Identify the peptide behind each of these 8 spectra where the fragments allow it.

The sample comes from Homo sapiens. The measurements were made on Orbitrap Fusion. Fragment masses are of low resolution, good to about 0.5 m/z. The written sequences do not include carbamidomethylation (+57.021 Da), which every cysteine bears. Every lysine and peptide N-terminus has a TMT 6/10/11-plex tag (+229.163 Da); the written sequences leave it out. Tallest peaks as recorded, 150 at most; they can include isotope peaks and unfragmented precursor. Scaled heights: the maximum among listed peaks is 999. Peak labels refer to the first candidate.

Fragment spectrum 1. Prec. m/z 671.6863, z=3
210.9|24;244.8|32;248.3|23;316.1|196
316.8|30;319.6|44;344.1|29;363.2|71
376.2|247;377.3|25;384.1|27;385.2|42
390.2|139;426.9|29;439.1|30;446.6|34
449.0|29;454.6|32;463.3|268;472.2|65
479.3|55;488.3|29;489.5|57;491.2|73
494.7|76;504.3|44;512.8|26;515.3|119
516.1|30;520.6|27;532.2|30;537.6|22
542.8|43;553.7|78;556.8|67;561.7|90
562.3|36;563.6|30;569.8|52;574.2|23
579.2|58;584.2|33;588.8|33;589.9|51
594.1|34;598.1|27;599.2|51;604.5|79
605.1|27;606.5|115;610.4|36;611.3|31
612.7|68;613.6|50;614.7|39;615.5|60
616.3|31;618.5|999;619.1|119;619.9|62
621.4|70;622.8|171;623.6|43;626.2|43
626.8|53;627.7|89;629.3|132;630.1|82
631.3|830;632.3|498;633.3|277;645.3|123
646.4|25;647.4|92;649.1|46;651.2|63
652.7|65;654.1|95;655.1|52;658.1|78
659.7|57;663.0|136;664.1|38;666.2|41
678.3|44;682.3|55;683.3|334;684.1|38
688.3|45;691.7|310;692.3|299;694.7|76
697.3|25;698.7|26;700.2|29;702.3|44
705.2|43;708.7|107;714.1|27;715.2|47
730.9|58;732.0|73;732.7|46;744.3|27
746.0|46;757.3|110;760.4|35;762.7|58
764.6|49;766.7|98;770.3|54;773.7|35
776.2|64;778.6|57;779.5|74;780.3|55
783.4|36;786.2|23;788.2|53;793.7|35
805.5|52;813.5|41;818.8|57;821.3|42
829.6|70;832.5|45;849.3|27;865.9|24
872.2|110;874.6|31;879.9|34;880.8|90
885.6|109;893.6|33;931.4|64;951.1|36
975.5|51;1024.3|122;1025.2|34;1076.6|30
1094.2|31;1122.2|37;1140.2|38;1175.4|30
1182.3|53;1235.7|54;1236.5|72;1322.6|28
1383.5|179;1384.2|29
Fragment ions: y1+ 376.2 | y2+ 463.3 | y4+ 631.3 | y4++ 316.1 | b3+ 515.3 | b4+ 682.3 | b8++ 561.7 | b9+ 1235.7 | b9++ 618.5 | b10++ 692.3 | b8-H3PO4+ 1024.3 | b10-H2O++ 683.3 | b5++ or y5++ 390.2 | y1+ iso1 377.3 | b8-H3PO4+ iso1 1025.2
Peptide: SPTS(+79.97)PTQNLFPASK
Conf.: 85%
Alternative assignments: S(+79.97)PTSPTQNLFPASK, probability 10%
Localization is not certain.
Molecular formula: C81[13C]8H144N19[15N]2O29P
Calculated monoisotopic mass: 2012.0386 Da
Mass error: -0.7 ppm
Order taken from the database: S1-T3, P5-N8, P11-A12

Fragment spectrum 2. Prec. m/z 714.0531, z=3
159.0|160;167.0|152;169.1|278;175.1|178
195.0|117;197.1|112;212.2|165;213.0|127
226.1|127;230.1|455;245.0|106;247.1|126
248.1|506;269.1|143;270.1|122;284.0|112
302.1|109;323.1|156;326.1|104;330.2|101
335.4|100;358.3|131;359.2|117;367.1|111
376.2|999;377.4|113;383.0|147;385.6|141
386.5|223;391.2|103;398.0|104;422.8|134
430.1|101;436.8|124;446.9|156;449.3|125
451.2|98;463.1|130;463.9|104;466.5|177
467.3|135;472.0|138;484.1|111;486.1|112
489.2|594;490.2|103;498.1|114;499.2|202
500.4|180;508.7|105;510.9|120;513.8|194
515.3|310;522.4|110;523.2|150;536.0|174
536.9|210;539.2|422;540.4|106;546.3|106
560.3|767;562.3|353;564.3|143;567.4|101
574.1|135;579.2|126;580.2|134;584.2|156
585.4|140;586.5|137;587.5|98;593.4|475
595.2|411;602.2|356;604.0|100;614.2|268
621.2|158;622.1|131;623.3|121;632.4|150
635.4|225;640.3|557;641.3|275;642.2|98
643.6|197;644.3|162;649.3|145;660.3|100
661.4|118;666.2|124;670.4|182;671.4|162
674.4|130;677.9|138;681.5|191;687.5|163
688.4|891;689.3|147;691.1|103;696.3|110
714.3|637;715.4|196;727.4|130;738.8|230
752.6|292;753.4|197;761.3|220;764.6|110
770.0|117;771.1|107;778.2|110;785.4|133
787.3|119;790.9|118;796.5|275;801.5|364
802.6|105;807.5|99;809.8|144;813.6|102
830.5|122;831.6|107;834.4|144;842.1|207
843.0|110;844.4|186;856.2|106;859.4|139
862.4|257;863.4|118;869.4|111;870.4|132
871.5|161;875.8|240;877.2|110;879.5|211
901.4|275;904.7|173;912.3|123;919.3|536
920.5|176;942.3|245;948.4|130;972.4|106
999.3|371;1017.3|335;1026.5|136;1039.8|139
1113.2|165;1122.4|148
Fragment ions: y1+ 376.2 | y2+ 489.2 | y3+ 560.3 | y4+ 688.4 | y5+ 801.5 | y7+ 1026.5 | y7++ 513.8 | y8++ 562.3 | y14++ 912.3 | b5+ 859.4 | b7+ 1017.3 | b12++ 790.9 | b3-H2O+ 579.2 | b4-H3PO4+ 614.2 | b5-H3PO4+ 761.3 | b6-H3PO4+ 862.4 | b6-H2O+ 942.3 | b7-H2O+ 999.3 | b11-H3PO4++ 677.9 | b10++ or y4-H2O+ 670.4 | y1+ iso1 377.4 | y2+ iso1 490.2 | y4+ iso1 689.3 | y5+ iso1 802.6 | b6-H3PO4+ iso1 863.4
Peptide: SLS(+79.97)DFTGPPQLQALK
Conf.: 65%
Alternative assignments: S(+79.97)LSDFTGPPQLQALK, probability 35%
Localization is not certain.

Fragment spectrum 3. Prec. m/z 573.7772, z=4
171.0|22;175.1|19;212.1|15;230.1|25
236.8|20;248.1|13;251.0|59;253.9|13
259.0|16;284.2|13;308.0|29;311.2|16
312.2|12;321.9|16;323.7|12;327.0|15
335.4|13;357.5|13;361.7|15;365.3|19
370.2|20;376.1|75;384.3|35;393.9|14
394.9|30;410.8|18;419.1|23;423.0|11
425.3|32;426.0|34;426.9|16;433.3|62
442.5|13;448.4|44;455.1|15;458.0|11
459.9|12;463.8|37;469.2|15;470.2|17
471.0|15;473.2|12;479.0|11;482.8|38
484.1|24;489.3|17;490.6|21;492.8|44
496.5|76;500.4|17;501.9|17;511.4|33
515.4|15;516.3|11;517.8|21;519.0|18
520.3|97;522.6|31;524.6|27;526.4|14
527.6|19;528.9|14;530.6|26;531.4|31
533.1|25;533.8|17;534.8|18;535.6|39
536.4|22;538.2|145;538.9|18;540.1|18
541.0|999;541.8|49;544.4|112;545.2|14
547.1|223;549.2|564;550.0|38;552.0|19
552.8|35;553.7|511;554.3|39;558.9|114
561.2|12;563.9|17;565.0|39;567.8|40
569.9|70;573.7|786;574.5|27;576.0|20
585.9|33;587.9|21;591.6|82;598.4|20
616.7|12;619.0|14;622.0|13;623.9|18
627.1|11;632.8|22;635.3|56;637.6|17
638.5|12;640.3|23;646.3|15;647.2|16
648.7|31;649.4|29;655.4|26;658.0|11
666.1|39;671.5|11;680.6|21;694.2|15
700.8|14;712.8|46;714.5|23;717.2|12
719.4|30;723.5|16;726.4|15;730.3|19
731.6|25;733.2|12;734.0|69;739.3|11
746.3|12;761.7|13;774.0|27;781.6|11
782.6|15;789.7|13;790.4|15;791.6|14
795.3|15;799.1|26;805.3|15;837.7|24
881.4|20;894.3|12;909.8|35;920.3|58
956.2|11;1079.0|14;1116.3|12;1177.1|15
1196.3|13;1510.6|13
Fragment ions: nothing assigned
Peptide: unassigned

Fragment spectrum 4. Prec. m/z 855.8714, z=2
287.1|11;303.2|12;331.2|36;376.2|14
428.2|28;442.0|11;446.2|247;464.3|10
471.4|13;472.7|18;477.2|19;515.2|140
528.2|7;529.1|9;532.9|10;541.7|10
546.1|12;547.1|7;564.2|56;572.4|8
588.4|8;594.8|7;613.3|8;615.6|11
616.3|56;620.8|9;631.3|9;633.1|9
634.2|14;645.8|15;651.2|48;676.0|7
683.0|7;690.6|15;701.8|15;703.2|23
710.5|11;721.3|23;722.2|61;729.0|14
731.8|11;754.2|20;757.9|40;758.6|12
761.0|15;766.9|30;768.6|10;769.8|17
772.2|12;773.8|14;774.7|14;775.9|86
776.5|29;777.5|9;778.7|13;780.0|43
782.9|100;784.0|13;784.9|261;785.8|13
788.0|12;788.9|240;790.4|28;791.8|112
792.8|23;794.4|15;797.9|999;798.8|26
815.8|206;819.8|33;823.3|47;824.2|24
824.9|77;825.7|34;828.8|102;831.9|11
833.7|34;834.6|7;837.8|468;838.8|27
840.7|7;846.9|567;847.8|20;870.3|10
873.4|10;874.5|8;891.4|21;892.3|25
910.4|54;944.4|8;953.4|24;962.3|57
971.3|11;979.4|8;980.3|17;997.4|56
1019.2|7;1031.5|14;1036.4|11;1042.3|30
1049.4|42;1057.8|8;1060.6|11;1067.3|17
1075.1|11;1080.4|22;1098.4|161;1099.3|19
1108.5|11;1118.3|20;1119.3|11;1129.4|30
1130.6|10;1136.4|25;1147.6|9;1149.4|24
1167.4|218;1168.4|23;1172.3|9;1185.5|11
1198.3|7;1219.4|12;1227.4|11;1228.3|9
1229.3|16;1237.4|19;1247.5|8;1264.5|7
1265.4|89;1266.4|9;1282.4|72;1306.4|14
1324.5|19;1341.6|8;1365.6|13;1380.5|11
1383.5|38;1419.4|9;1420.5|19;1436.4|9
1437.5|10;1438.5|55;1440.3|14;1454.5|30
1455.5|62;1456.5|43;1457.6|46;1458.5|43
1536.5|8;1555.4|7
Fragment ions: y5+ 564.2 | y6+ 651.2 | y8+ 823.3 | y9+ 910.4 | y10+ 997.4 | y11+ 1098.4 | y12+ 1265.4 | b1+ 331.2 | b2+ 446.2 | y9-H2O+ 892.3 | y11-H2O+ 1080.4 | y12-H3PO4+ 1167.4 | y13-H3PO4+ 1282.4 | b2-H2O+ 428.2 | b3-H3PO4+ 515.2 | b4-H3PO4+ 616.3 | b5-H3PO4+ 703.2 | b6-H3PO4+ 790.4 | b7-H3PO4+ 891.4 | b8-H3PO4+ 962.3 | b8-H2O+ 1042.3 | b9-H3PO4+ 1049.4 | b9-H2O+ 1129.4 | b10-H3PO4+ 1136.4 | b12-H3PO4+ 1324.5 | b13-H3PO4+ 1438.5 | prec-H2O++ 846.9 | y8+ iso1 824.2 | y11+ iso1 1099.3 | b9-H2O+ iso1 1130.6 | y12-H3PO4+ iso1 1168.4 | y12+ iso1 1266.4
Peptide: TDS(+79.97)TSSTASSTSNR
Conf.: 90%
Alternative assignments: TDST(+79.97)SSTASSTSNR, probability 5%
Localization is not certain.
Molecular formula: C59[13C]4H109N19[15N]O33P
Calculated monoisotopic mass: 1709.7308 Da
Mass error: -1.5 ppm
Order taken from the database: T7-A8, S10-R14

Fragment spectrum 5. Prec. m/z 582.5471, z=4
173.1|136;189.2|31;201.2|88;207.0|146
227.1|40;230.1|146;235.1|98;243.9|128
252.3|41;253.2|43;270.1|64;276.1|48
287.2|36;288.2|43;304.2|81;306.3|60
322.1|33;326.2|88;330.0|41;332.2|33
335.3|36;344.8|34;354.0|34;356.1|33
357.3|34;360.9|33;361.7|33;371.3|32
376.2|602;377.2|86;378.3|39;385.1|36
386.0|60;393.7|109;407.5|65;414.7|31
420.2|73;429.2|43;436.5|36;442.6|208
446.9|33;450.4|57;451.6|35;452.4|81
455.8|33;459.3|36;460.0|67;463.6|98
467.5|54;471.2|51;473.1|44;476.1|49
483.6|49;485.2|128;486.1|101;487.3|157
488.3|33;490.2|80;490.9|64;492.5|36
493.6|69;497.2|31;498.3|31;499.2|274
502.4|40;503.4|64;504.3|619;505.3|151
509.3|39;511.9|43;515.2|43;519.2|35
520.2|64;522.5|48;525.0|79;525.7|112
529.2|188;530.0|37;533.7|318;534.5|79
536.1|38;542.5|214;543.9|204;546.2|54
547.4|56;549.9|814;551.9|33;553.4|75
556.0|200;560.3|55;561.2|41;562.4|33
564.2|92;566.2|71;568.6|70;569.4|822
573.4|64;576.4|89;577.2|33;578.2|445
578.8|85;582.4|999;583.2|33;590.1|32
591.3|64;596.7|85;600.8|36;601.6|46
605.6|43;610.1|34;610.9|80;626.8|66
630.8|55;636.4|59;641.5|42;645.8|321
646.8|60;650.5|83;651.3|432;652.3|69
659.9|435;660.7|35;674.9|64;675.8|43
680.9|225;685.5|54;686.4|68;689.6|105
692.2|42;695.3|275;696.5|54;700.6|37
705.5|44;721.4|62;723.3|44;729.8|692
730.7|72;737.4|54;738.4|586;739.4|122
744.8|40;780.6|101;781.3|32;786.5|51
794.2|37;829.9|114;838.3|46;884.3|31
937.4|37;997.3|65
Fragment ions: y1+ 376.2 | y2+ 504.3 | y3+ 651.3 | y3++ 326.2 | y4+ 738.4 | b5+ 884.3 | b5++ 442.6 | b6++ 499.2 | b9++ 659.9 | b10++ 695.3 | y2-NH3+ 487.3 | b5-H3PO4++ 393.7 | b8-H3PO4++ 529.2 | b8-H2O++ 569.4 | b9-H3PO4++ 610.9 | b10-H2O++ 686.4 | b11-H2O++ 729.8 | y1+ iso1 377.2 | y2-NH3+ iso1 488.3 | y2+ iso1 505.3 | y3+ iso1 652.3 | y4+ iso1 739.4
Peptide: RSS(+79.97)EDLSAYASISFQK
Conf.: 60%
Alternative assignments: RS(+79.97)SEDLSAYASISFQK, probability 35%
Localization is not certain.

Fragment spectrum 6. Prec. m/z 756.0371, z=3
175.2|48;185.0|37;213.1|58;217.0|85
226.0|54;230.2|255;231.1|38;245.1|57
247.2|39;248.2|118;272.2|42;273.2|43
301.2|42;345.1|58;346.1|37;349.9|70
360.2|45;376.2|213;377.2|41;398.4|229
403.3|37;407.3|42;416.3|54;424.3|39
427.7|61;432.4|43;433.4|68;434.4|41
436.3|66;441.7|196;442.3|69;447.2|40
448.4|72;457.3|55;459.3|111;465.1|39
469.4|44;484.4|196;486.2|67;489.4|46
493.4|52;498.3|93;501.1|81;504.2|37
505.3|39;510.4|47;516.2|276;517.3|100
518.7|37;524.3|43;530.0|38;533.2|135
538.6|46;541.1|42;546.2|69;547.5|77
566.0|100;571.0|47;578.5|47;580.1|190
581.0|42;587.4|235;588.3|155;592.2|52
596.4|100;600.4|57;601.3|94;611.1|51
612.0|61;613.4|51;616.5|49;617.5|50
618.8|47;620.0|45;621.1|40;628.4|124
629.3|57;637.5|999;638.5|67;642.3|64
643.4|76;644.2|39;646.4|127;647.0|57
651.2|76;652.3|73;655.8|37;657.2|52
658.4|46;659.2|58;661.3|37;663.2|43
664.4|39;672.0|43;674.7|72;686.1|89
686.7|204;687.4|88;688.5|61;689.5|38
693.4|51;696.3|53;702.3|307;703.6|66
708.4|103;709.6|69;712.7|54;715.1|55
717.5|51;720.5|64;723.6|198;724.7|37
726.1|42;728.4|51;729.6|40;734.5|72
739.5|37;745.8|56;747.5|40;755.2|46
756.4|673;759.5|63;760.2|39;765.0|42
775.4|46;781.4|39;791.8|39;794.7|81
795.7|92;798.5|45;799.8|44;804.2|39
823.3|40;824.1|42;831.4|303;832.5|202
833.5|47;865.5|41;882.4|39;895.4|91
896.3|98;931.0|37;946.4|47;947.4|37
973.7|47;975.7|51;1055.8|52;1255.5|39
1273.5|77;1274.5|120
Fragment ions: y1+ 376.2 | y5+ 798.5 | y6+ 895.4 | y8++ 587.4 | y10++ 687.4 | b2+ 501.1 | b9++ 686.7 | b2-NH3+ 484.4 | b4-H2O+ 708.4 | b5-H3PO4++ 398.4 | b6-H3PO4+ 882.4 | b6-H3PO4++ 441.7 | b7-H3PO4++ 498.3 | b9-H3PO4++ 637.5 | b10-H3PO4++ 686.1 | b11-H3PO4++ 759.5 | b8-H3PO4++ or y3+ 580.1 | prec-H3PO4+++ 723.6 | y1+ iso1 377.2
Peptide: DRPQS(+79.97)SIYDPFAGM(+15.99)K
Conf.: 85%
Alternative assignments: DRPQSS(+79.97)IYDPFAGM(+15.99)K, probability 15%
Localization is not certain.
Molecular formula: C91[13C]8H155N22[15N]2O32PS
Calculated monoisotopic mass: 2265.0907 Da
Mass error: -0.5 ppm
Order taken from the database: D1-R2, P3-S5, S6-I7, Y8-D9, F11-M14

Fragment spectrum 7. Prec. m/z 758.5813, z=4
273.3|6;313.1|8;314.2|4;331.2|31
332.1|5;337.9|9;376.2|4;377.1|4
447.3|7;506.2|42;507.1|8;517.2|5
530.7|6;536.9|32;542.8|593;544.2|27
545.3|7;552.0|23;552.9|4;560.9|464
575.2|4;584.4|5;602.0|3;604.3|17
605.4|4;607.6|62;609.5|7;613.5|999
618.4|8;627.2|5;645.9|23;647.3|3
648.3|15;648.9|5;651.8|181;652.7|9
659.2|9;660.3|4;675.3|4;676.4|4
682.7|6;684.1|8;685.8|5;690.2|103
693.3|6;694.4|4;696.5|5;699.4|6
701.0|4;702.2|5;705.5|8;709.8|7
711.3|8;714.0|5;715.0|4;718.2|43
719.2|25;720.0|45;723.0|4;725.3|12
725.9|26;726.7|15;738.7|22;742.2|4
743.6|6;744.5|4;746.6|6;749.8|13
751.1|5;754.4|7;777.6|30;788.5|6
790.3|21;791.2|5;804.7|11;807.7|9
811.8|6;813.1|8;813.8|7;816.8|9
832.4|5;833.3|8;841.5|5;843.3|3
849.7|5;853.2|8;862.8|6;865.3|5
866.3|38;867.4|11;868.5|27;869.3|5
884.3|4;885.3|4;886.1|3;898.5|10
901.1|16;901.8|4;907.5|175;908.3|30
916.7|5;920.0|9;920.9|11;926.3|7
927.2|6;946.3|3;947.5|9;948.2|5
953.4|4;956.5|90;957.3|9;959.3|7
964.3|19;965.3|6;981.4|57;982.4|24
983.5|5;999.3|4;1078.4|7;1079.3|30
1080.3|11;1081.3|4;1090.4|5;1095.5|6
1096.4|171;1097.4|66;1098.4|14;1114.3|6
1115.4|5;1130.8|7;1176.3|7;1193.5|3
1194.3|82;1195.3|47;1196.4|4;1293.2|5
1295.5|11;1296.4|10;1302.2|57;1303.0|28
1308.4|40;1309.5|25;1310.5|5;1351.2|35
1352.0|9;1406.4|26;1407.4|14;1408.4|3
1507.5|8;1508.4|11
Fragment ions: nothing assigned
Peptide: no peptide assigned

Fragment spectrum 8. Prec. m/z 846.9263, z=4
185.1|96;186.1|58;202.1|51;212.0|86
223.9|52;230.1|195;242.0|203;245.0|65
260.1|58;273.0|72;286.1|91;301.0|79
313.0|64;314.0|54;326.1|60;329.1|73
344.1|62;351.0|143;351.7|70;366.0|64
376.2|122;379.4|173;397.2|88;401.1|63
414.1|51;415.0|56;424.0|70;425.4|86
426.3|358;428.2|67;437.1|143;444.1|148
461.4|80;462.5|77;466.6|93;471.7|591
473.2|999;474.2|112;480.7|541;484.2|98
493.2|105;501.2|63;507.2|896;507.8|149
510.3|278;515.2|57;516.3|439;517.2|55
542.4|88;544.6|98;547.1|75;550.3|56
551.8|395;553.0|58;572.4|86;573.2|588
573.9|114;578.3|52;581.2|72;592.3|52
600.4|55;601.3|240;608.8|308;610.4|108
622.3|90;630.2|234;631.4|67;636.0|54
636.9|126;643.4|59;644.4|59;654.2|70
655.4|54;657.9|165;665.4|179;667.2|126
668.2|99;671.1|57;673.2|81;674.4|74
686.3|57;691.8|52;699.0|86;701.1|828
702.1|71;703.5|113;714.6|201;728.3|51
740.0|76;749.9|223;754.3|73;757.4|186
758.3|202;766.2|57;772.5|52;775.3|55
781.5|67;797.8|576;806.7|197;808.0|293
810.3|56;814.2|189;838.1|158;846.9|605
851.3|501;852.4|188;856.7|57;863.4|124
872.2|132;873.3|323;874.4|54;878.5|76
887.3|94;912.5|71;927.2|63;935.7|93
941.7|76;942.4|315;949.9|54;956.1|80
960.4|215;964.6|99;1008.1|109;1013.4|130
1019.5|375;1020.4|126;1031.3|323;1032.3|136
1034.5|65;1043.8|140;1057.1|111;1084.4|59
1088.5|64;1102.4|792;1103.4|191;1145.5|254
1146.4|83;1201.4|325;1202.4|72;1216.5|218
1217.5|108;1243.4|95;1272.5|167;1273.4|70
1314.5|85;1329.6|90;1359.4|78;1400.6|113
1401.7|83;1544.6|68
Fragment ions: y1+ 376.2 | y2+ 473.2 | y3+ 610.4 | y4+ 667.2 | y5+ 754.3 | y6+ 851.3 | y8+ 1019.5 | y8++ 510.3 | y10+ 1243.4 | y10++ 622.3 | y11+ 1314.5 | y11++ 657.9 | y13++ 749.9 | y20++ 1057.1 | b1+ 329.1 | b2+ 444.1 | b3+ 573.2 | b4+ 630.2 | b6+ 758.3 | b7+ 873.3 | b8+ 960.4 | b8++ 480.7 | b9+ 1031.3 | b9++ 516.3 | b10+ 1102.4 | b10++ 551.8 | b11+ 1201.4 | b12+ 1272.5 | b16+ 1544.6 | b18++ 887.3 | y3-H2O+ 592.3 | y9-H3PO4+ 1088.5 | y10-H3PO4+ 1145.5 | y11-H3PO4+ 1216.5 | y11-H3PO4++ 608.8 | y12-H3PO4+ 1329.6 | y12-H3PO4++ 665.4 | y13-H3PO4+ 1400.6 | y15-H3PO4++ 808.0 | y19-H3PO4++ 964.6 | y20-H3PO4++ 1008.1 | b8-H2O+ 942.4 | b10-H2O+ 1084.4 | y6++ or b2-H2O+ 426.3 | y13-H3PO4++ or b5+ 701.1 | y19++ or b9-H2O+ 1013.4 | y2+ iso1 474.2 | b4+ iso1 631.4 | y6+ iso1 852.4 | b7+ iso1 874.4 | y8+ iso1 1020.4 | b9+ iso1 1032.3 | b10+ iso1 1103.4 | y10-H3PO4+ iso1 1146.4 | b11+ iso1 1202.4 | y11-H3PO4+ iso1 1217.5 | b12+ iso1 1273.4 | y13-H3PO4+ iso1 1401.7
Peptide: VDEGAGDSAAVASGGAQTLALAGS(+79.97)PAPSGHPK
Conf.: 99%
Alternative assignments: none close
Molecular formula: C135[13C]8H233N38[15N]2O52P
Calculated monoisotopic mass: 3383.6764 Da
Mass error: -0.1 ppm
Order taken from the database: A5-G6, S13-A16, Q17-T18, A20-L21, G23-S24, P25-A26